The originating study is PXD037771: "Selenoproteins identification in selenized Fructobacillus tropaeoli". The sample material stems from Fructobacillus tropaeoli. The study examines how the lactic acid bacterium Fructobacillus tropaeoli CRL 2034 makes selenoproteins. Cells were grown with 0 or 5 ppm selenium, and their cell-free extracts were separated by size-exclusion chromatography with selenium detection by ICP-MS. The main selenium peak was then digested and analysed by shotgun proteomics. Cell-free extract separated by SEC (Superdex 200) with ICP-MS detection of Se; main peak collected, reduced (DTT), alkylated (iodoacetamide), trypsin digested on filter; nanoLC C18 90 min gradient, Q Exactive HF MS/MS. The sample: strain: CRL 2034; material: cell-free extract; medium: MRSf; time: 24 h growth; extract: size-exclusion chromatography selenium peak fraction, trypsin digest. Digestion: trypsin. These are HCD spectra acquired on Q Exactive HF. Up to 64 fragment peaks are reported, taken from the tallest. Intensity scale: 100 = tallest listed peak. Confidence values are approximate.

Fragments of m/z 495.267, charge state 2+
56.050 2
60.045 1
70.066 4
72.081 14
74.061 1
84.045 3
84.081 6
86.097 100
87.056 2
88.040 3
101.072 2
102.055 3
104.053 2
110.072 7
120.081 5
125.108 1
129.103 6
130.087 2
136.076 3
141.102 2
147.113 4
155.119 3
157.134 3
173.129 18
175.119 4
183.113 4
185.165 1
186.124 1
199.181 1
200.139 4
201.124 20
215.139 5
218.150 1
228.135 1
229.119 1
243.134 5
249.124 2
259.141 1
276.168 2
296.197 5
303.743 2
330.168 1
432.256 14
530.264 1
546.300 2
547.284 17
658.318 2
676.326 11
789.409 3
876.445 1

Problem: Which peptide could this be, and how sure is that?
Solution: {"LSLEN(deam)GVTR": "99%"}

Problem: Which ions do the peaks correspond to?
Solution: 86.097 [immonium L/I] | 201.124 [b2] | 173.129 [a2] | 547.284 [y5] | 72.081 [immonium V] | 432.256 [y4] | 676.326 [y6] | 215.139 [internal LE-CO] | 296.197 [b3-H2O] | 243.134 [internal LE] | 183.113 [b2-H2O] | 175.119 [y1] | 102.055 [immonium E] | 84.045 [immonium E-H2O] | 789.409 [y7] | 276.168 [y2] | 658.318 [y6-H2O] | 74.061 [immonium T] | 876.445 [y8] | 60.045 [immonium S] | 259.141 [y2-NH3] | 330.168 [internal SLE]

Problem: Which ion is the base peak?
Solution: The signal at m/z 86.097 corresponds to immonium L/I, namely the immonium ion of leucine or isoleucine.

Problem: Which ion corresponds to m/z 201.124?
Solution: m/z 201.124 corresponds to b2, i.e. the first 2 residues (LS), charge 1+.

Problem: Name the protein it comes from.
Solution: Adenine deaminase (ade, A0ABN9YSL0), residues 80 to 88.

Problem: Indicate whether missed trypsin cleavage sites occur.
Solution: No.